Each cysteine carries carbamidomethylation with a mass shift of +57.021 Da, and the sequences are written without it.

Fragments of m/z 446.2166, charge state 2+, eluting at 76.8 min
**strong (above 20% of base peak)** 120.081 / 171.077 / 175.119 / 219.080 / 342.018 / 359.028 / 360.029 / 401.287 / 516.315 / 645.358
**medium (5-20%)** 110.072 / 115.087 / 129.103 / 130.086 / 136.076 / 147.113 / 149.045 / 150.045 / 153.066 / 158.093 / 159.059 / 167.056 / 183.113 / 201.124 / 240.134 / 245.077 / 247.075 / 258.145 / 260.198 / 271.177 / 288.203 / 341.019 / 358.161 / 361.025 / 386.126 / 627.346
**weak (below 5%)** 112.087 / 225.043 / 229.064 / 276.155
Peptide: DMEDLLR
Certainty: secure
Other candidates: none close
Formula: C36H62N10O14S
Monoisotopic mass: 890.4168 Da
Bond coverage: 5 of 6
Taxon: Mus musculus
Assignments:
m/z 112.087: imm R-NH3
m/z 158.093: y1-NH3
m/z 175.119: y1
m/z 219.080: a2
m/z 229.064: b2-H2O
m/z 245.077: ED internal
m/z 247.075: b2
m/z 271.177: y2-NH3
m/z 288.203: y2
m/z 358.161: EDL internal
m/z 401.287: y3
m/z 516.315: y4
m/z 627.346: y5-H2O
m/z 645.358: y5

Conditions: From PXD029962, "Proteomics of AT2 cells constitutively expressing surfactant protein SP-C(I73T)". Sample species: Mus musculus. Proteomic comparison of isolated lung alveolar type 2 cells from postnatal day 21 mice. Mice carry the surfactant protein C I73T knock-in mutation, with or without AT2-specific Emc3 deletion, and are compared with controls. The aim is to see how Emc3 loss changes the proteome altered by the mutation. AT2 cells isolated, proteins extracted by MPLEx, reduced, alkylated, trypsin digested, C18 desalted; nanoLC (70 cm C18) on Q Exactive HF-X, data-dependent HCD, label-free. Experimental condition: strain: C57BL/6J; material: isolated lung alveolar type 2 cells; genotype: Sftpc I73T knock-in with Emc3 deletion in AT2 cells (I73T/CreERT;Emc3 flox/flox). Protease used: trypsin. Fragment ions were generated by HCD.